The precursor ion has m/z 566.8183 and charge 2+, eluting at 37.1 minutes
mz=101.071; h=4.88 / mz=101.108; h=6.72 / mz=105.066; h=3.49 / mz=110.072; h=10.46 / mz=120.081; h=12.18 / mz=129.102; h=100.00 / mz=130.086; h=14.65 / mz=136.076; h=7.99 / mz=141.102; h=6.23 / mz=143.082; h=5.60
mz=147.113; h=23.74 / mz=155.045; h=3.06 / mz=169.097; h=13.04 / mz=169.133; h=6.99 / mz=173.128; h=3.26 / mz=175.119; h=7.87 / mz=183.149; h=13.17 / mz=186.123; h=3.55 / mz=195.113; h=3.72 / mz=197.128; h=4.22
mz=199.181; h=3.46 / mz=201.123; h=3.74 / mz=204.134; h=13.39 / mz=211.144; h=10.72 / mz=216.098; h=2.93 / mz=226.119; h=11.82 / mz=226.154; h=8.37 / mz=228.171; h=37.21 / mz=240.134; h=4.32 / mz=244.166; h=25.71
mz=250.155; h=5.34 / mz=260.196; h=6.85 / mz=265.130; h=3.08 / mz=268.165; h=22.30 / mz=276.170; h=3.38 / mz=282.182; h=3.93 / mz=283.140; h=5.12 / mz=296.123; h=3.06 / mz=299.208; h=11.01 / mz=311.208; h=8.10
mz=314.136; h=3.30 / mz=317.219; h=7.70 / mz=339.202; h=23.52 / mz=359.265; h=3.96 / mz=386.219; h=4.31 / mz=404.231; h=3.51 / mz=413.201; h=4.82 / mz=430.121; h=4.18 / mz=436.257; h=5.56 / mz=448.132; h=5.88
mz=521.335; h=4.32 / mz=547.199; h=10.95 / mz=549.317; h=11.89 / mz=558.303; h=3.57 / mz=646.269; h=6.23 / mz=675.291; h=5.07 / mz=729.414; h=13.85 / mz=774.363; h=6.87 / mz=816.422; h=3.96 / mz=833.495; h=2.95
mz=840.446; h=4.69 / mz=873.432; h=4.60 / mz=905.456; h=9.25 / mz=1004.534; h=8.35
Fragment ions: 147.113 y1 +K, 204.134 y2 +G, 317.219 y3 +L, 729.414 y7, 1004.534 y9 +FQ, 276.170 b2 +KF, 404.231 b3 +Q, 816.422 b7, 129.102 y1-H2O, 130.086 y1-NH3, 186.123 y2-H2O, 299.208 y3-H2O, 840.446 y8-NH3, 386.219 b3-H2O, 101.108 a1, 558.303 parent-NH3(2+), 296.123 int PDT-H2O, 314.136 int PDT, 413.201 int PDTV, 101.071 imm Q, 120.081 imm F
Best candidate: KFQPDTVLGK
ID confidence: good, 90%
Chemical formula: C52H85N13O15; Precursor mass error: -6.0 ppm; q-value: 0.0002; From protein: RE65257p (kin17, Q8SXR2); Position in protein: 214-223; Neutral mass: 1131.622 Da; Order not shown by the fragments: P4-V7

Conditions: The sample analysed here came from Drosophila melanogaster. Enzymatic digestion was performed using trypsin. Instrument and fragmentation method: Q Exactive, HCD.